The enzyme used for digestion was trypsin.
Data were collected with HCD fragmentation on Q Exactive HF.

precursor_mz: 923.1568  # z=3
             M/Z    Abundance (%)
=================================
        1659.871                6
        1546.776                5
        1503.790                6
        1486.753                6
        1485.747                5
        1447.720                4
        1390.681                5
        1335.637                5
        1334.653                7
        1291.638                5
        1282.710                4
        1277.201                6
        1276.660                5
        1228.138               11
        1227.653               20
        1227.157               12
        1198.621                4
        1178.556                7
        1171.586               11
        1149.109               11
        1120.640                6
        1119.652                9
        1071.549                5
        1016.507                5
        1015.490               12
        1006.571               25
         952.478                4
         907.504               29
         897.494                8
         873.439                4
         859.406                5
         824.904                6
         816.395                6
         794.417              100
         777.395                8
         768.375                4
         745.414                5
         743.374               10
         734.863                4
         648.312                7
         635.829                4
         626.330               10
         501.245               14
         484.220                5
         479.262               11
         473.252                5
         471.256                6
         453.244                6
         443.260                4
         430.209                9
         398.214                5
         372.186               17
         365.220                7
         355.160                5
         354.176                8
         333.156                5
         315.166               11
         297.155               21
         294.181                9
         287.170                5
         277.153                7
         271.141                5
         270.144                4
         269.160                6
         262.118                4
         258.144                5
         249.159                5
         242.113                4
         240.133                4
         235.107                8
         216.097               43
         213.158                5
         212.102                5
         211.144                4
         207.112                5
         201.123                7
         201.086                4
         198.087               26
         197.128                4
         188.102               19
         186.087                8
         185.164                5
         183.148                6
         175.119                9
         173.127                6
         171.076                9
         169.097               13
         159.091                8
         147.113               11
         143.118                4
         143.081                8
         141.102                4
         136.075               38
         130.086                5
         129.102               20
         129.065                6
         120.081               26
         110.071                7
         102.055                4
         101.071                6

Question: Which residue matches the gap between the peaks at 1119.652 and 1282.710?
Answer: Spacing 163.058 -> tyrosine (Y), residue mass 163.063.

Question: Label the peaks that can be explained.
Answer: [(102.055, "E immonium"), (120.081, "F immonium"), (129.102, "y1-H2O"), (130.086, "y1-NH3"), (136.075, "Y immonium"), (141.102, "internal PA-CO"), (147.113, "y1"), (169.097, "internal PA"), (173.127, "internal TV-CO"), (183.148, "internal IP-CO"), (185.164, "internal LV-CO"), (186.087, "internal NA"), (188.102, "a2"), (198.087, "b2-H2O"), (201.086, "internal AE"), (201.123, "internal TV"), (207.112, "internal SF-CO"), (211.144, "internal IP"), (213.158, "internal LV"), (216.097, "b2"), (235.107, "internal SF"), (240.133, "y4^2"), (242.113, "internal PGS"), (258.144, "internal TVG"), (262.118, "internal FN"), (271.141, "internal GVN"), (277.153, "y2-NH3"), (287.170, "a3"), (294.181, "y2"), (297.155, "b3-H2O"), (315.166, "b3"), (333.156, "internal AFN"), (354.176, "b4-H2O"), (355.160, "b4-NH3"), (365.220, "y3"), (372.186, "b4"), (398.214, "internal RPGS"), (430.209, "internal PAFN"), (443.260, "a5"), (453.244, "b5-H2O"), (471.256, "b5"), (479.262, "y4"), (501.245, "internal PAFNA"), (626.330, "y5"), (648.312, "internal PAFNAF"), (734.863, "b15-NH3^2"), (743.374, "b15^2"), (777.395, "y7-NH3"), (794.417, "y7"), (816.395, "b16-NH3^2"), (824.904, "b16^2"), (897.494, "b9"), (907.504, "y8"), (1006.571, "y9"), (1119.652, "y10"), (1149.109, "y21^2"), (1198.621, "y22^2"), (1227.157, "y23^2"), (1227.653, "y23^2 iso1"), (1282.710, "y11"), (1485.747, "b15"), (1486.753, "b15 iso1")]

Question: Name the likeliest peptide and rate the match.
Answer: NTVGVGVNRPGSFAEYLVIPAFNAFK, probability 99%